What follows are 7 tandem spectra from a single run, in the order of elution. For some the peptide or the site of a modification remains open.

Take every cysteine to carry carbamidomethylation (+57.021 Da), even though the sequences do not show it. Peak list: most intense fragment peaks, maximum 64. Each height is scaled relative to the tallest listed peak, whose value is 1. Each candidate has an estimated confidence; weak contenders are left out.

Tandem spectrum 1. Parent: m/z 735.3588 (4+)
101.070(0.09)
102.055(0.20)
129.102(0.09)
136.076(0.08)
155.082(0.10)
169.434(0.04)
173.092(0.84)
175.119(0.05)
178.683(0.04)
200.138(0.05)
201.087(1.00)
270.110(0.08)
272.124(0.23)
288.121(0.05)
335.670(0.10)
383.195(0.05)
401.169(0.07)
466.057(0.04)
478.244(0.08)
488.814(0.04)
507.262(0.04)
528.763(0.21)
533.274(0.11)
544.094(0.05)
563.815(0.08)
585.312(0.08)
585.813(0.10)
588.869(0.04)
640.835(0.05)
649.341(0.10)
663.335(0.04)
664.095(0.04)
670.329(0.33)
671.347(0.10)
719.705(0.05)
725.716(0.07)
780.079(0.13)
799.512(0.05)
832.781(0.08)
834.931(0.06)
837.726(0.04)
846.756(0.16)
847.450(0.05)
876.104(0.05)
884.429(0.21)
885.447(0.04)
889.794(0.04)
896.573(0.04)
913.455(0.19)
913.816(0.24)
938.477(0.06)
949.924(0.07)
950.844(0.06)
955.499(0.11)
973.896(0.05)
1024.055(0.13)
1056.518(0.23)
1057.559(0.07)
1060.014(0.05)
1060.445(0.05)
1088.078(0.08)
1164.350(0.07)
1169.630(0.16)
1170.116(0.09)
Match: AEAESLYQSKYEELQITAGR(cit)HGDSVR
Certainty: probable, 90%
Other possibilities: none in contention
Precursor mass error: -1.5 ppm | Cleavages seen: 12 of 25 | Order taken from the database: A1-E2, S5-Y11, E12-L14, G19-R20, G22-V25
Peaks accounted for:
201.09 → b2
173.09 → a2
670.33 → y6
1056.52 → y10
272.12 → b3
884.43 → y8
528.76 → y10²⁺
102.06 → imm. E
913.46 → y24³⁺
846.76 → y22³⁺
533.27 → y5
649.34 → y12²⁺
335.67 → y6²⁺
585.81 → y11²⁺ iso1
101.07 → imm. Q
478.24 → y9²⁺
136.08 → imm. Y
270.11 → AES-H2O internal
585.31 → y11²⁺
401.17 → b4
834.93 → y15²⁺
175.12 → y1
288.12 → AES internal

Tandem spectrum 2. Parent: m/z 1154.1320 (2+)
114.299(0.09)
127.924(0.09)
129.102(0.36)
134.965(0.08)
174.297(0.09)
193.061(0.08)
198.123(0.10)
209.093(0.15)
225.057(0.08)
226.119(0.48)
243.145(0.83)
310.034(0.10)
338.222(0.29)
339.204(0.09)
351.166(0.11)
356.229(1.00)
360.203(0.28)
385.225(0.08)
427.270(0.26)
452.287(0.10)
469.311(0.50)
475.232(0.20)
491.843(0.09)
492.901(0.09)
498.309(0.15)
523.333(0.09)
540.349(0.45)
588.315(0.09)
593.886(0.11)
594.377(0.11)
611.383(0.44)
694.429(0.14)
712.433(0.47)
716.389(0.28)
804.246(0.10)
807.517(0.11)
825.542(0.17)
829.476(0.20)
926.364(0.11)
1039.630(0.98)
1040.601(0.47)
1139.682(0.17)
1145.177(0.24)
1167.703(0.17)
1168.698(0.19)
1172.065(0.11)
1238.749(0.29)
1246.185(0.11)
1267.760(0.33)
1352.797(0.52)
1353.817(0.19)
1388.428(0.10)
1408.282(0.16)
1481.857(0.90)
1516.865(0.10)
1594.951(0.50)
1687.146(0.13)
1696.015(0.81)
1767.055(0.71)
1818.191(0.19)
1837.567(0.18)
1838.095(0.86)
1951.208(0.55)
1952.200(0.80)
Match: NKIIAATIENAQPILQ(deam)IDNAR
Certainty: unlikely, 30%
Other possibilities: NKIIAATIENAQ(deam)PILQIDNAR (unlikely, 30%); NKIIAATIEN(deam)AQPILQIDNAR (unlikely, 25%)
Peaks accounted for, assuming the first:
356.23 → b3
243.15 → b2
469.31 → b4
226.12 → b2-NH3
712.43 → b7
540.35 → b5
611.38 → b6
338.22 → b3-H2O
360.20 → y3
475.23 → y4
694.43 → b7-H2O
807.52 → b8-H2O
452.29 → b4-NH3
339.20 → b3-NH3
523.33 → b5-NH3
588.32 → y5

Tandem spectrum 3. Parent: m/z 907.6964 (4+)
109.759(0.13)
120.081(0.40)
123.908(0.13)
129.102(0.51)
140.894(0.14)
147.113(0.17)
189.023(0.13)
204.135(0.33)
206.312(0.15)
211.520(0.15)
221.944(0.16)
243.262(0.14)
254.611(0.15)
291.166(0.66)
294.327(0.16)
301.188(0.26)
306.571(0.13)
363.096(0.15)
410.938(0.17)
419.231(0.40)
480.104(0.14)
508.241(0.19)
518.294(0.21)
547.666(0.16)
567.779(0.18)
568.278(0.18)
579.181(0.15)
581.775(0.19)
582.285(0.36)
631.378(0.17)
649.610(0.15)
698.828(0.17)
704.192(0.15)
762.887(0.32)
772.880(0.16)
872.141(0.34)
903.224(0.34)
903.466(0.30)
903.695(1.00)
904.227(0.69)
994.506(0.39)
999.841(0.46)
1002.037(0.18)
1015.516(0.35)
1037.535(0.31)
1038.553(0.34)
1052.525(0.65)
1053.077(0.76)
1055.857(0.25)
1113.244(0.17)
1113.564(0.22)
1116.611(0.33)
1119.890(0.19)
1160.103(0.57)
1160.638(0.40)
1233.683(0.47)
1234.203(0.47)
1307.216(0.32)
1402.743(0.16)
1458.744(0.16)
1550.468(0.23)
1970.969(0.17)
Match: NRKDAEDWFFSKTEELNREVATNSELVQSGK
Certainty: probable, 90%
Other possibilities: none in contention
Precursor mass error: -1.0 ppm | Cleavages seen: 12 of 30 | Order taken from the database: N1-R2, K3-W8, T13-E25
Peaks accounted for:
291.17 → y3
1052.53 → y19²⁺
1160.10 → y21²⁺
129.10 → y1-H2O
419.23 → y4
120.08 → imm. F
204.14 → y2
518.29 → y5
1119.89 → y29³⁺
581.78 → b9²⁺
508.24 → b8²⁺
568.28 → b5-NH3
631.38 → y6
147.11 → y1
698.83 → b11²⁺

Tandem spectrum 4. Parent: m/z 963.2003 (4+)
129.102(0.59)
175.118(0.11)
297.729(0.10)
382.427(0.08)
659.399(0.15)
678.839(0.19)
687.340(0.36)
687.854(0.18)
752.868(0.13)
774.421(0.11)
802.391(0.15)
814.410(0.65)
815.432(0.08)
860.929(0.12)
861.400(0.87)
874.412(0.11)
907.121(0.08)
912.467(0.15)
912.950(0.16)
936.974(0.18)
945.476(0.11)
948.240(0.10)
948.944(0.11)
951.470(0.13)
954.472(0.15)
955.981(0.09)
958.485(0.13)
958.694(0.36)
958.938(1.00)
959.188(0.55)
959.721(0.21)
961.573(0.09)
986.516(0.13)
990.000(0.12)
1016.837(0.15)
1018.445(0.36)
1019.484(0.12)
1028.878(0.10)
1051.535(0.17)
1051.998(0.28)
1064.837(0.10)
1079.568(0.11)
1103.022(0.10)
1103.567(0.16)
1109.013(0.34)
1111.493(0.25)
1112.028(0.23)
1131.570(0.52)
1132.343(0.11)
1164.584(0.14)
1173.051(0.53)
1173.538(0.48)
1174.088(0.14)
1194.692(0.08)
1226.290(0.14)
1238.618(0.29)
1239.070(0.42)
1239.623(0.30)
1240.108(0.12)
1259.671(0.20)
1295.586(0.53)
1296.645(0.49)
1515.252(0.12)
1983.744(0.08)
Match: SDQSRLDSELKNMQDMVEDYRNKYEDEINKR isolated at M+1
Certainty: probable, 90%
Other possibilities: none in contention
Cleavages seen: 10 of 30 | Order taken from the database: S1-Q3, S4-L6, D7-E9, L10-K11, N12-M13, M16-D19, Y20-E25, D26-K30
Peaks accounted for:
958.94 → parent-NH3⁴⁺ iso1
814.41 → y12²⁺
959.19 → parent-NH3⁴⁺ iso2
1295.59 → y20²⁺
1173.05 → y18²⁺
1173.54 → y28³⁺
958.69 → parent-NH3⁴⁺
687.34 → b6
1018.45 → b9
1109.01 → y17²⁺
1111.49 → b19²⁺
752.87 → b13²⁺
175.12 → y1
874.41 → b15²⁺
774.42 → y6

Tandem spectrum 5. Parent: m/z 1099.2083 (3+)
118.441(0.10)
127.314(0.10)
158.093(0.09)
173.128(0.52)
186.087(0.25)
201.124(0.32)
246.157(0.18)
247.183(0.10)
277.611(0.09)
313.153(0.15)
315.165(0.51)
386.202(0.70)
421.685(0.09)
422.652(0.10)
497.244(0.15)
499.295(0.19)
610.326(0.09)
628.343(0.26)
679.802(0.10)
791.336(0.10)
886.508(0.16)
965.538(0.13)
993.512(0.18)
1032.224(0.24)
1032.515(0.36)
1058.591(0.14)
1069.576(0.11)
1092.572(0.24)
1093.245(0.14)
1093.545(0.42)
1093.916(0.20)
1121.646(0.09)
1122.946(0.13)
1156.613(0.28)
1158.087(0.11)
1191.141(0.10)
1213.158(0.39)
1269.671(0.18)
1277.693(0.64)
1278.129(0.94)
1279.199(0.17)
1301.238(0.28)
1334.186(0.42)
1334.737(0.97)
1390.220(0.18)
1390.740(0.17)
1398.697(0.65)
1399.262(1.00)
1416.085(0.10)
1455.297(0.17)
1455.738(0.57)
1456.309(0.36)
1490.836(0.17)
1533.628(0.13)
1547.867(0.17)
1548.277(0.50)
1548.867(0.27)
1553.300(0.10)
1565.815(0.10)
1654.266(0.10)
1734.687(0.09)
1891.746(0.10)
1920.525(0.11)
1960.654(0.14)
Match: TVNALEIELQAQ(deam)HNLRDSLENTLTESEAR
Certainty: unlikely, 20%
Other possibilities: TVNALEIELQAQHNLRDSLEN(deam)TLTESEAR (unlikely, 15%); TVNALEIELQAQHN(deam)LRDSLENTLTESEAR (unlikely, 15%); TVNALEIELQ(deam)AQHNLRDSLENTLTESEAR (unlikely, 10%)
Peaks accounted for, assuming the first:
1278.13 → y22²⁺
386.20 → b4
1455.74 → y25²⁺
173.13 → a2
315.17 → b3
1548.28 → y27²⁺
1093.55 → parent-NH3³⁺
1032.52 → y27³⁺
201.12 → b2
628.34 → b6
499.30 → b5
246.16 → y2
965.54 → b9-H2O
610.33 → b6-H2O
158.09 → y1-NH3

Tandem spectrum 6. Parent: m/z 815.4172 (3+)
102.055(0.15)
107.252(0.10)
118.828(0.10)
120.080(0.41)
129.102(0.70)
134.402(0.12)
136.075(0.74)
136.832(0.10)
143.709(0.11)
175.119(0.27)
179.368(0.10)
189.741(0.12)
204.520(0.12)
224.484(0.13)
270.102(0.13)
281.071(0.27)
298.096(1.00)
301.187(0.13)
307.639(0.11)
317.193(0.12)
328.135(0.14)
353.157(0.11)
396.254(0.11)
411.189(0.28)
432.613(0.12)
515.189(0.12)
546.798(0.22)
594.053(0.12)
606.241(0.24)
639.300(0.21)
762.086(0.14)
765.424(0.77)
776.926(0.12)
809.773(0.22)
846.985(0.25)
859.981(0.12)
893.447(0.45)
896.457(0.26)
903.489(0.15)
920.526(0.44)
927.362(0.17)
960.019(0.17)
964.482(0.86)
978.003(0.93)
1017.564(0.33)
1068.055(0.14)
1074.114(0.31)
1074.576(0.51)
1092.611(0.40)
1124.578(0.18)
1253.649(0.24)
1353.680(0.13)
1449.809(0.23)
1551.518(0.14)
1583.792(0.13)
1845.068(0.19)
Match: CHIDLSGIVEEVKAQYDAVAAR
Certainty: probable, 90%
Other possibilities: none in contention
Precursor mass error: +5.4 ppm | Cleavages seen: 9 of 21 | Order taken from the database: C1-H2, S6-V12, Q15-V19
Peaks accounted for:
298.10 → b2
964.48 → y9
136.08 → imm. Y
1074.58 → y10-H2O
893.45 → y8
411.19 → b3
175.12 → y1
546.80 → y10²⁺
639.30 → b5
960.02 → y18²⁺
903.49 → y17²⁺
102.06 → imm. E
270.10 → a2
317.19 → y3

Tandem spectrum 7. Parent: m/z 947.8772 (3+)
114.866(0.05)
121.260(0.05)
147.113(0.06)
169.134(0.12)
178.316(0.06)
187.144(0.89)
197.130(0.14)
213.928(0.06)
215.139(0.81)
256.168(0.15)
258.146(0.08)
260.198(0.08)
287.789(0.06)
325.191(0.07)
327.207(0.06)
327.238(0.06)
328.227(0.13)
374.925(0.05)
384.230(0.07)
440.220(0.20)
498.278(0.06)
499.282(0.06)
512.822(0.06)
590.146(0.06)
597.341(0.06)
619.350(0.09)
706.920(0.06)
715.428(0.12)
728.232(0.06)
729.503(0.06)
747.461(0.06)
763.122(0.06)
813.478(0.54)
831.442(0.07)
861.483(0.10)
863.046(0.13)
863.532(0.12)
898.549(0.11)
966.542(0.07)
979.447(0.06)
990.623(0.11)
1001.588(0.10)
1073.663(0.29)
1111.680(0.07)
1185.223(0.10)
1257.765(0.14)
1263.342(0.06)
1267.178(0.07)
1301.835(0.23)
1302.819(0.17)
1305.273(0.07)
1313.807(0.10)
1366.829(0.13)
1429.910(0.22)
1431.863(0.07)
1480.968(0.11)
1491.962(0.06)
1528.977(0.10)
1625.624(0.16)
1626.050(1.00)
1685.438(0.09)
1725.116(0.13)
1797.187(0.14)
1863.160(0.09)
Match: TIIGSFNGALAAVPVQDLGSTVIKEVLK isolated at M+1
Certainty: likely, 80%
Other possibilities: TIIGSFN(deam)GALAAVPVQDLGSTVIKEVLK (unlikely, 10%)
Peaks accounted for, assuming the first:
187.14 → a2
215.14 → b2
813.48 → y15²⁺
1073.66 → y10
256.17 → ALA internal
197.13 → b2-H2O
328.23 → b3
715.43 → y13²⁺
619.35 → b6
260.20 → y2
258.15 → IGS internal
325.19 → PVQ internal
327.21 → ALAA internal
147.11 → y1

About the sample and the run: This one is from Homo sapiens. Cleavage enzyme: trypsin. Spectra were acquired by HCD fragmentation.